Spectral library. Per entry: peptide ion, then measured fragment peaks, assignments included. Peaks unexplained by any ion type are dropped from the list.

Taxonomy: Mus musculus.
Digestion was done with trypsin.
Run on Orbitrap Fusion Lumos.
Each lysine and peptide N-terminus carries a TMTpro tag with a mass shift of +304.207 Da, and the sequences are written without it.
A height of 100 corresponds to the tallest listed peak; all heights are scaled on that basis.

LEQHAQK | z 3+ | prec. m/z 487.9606
110.071 | 86 <imm H>
209.103 | 7 <int(HA)>
305.214 | 21 <intact tag>
390.303 | 7 <a1>
418.298 | 18 <b1>
451.319 | 39 <y1>
547.340 | 50 <b2>
561.367 | 6 <y2-H2O>
562.351 | 17 <y2-NH3>
579.378 | 36 <y2>
647.402 | 15 <a3>
650.414 | 43 <y3>
675.398 | 100 <b3>
787.471 | 14 <y4>
812.458 | 37 <b4>
883.494 | 10 <b5>
Posterior probability: 99%

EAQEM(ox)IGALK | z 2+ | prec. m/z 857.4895
305.214 | 66 <intact tag>
406.262 | 27 <a1>
434.256 | 72 <b1>
451.319 | 100 <y1>
505.294 | 38 <b2>
564.404 | 42 <y2>
633.353 | 44 <b3>
635.440 | 27 <y3>
692.462 | 79 <y4>
762.394 | 57 <b4>
805.544 | 21 <y5>
845.431 | 34 <b5-CH4SO>
888.583 | 25 <y6-CH4SO>
909.427 | 19 <b5>
958.513 | 25 <b6-CH4SO>
1015.536 | 30 <b7-CH4SO>
1086.573 | 37 <b8-CH4SO>
1199.657 | 28 <b9-CH4SO>
Posterior probability: 99%